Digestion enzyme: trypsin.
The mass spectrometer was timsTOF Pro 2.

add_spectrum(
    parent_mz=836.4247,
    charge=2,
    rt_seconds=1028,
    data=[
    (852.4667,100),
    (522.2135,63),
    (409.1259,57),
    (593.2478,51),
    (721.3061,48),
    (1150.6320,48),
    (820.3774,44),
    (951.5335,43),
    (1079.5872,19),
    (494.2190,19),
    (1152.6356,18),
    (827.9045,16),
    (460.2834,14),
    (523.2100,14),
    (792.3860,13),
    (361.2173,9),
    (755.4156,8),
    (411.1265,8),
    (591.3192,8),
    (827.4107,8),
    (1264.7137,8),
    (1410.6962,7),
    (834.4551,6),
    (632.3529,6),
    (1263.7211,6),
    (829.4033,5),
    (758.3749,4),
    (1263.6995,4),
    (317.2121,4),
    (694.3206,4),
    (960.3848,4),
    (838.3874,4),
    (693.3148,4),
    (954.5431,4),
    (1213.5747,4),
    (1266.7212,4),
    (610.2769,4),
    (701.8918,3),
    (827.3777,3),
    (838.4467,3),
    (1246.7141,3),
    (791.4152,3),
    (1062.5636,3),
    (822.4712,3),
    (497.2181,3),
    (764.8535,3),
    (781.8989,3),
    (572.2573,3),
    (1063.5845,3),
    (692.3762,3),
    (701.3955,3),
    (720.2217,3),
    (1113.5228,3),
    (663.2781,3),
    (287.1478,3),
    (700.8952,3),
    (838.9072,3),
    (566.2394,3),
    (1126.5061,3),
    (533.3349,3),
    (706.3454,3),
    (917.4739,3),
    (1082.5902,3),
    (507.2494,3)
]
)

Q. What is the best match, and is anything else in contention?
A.
#1 (pyro)-EC(cam)HLAQVPSHAVVSR	fairly confident

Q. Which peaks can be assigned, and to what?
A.
* 361.2173 = y3 +VSR
* 460.2834 = y4 +V
* 755.4156 = y7 +SHA
* 852.4667 = y8 +P
* 951.5335 = y9 +V
* 1079.5872 = y10 +Q
* 1150.6320 = y11 +A
* 1263.7211 = y12 +L
* 632.3529 = y12++
* 700.8952 = y13++ +H
* 409.1259 = b3 +(pyro)-EC(cam)H
* 522.2135 = b4 +L
* 593.2478 = b5 +A
* 721.3061 = b6 +Q
* 820.3774 = b7 +V
* 1410.6962 = b13
* 834.4551 = y8-H2O
* 1062.5636 = y10-NH3
* 1246.7141 = y12-NH3
* 692.3762 = y13-NH3++
* 494.2190 = b9-NH3++
* 693.3148 = a6
* 827.4107 = prec-H2O++
* 827.9045 = prec-NH3++
* 591.3192 = int PSHAVV
* 701.3955 = y13++ M+1
* 701.8918 = y13++ M+2
* 1264.7137 = y12 M+1